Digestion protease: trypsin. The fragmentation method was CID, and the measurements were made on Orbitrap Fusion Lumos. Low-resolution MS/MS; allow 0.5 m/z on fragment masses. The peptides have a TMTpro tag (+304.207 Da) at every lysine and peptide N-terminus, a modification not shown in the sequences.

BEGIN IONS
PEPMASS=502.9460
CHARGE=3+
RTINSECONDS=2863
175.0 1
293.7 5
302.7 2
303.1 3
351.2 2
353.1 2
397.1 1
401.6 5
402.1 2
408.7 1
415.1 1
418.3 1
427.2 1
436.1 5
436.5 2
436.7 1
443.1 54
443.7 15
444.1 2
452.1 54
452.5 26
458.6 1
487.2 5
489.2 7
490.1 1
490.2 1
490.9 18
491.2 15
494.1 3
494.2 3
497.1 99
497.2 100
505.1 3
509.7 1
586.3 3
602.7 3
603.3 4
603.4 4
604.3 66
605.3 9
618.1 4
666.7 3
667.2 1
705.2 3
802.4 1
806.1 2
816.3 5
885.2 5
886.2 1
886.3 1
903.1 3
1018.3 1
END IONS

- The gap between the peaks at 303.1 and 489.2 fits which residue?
  Gap of 186.1 observed, consistent with residue mass 186.1 for tryptophan (W).

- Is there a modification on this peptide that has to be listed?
  No, none to report.

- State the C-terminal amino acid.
  Arginine, written R.

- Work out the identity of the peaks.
  303.1 -> y2, 489.2 -> y3, 618.1 -> y4, 705.2 -> y5, 903.1 -> y7, 452.1 -> y7 2+, 505.1 -> b2, 604.3 -> b3, 401.6 -> b5 2+, 602.7 -> b8 2+, 666.7 -> b9 2+, 885.2 -> y7-H2O, 443.1 -> y7-H2O 2+, 487.2 -> b2-H2O, 586.3 -> b3-H2O, 436.1 -> b6-H2O 2+, 497.2 -> parent-H2O 3+, 490.1 -> y3 M+1, 605.3 -> b3 M+1, 886.2 -> y7-H2O M+1

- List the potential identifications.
  LSVPTSEWQR [secure]

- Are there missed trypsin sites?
  Zero missed sites.

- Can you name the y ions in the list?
  y2, y3, y4, y5 and y7.

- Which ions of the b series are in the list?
  b2, b3, b5, b8 and b9.

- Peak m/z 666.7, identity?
  The signal at m/z 666.7 is annotated b9 2+: the first 9 residues (LSVPTSEWQ), charge 2+.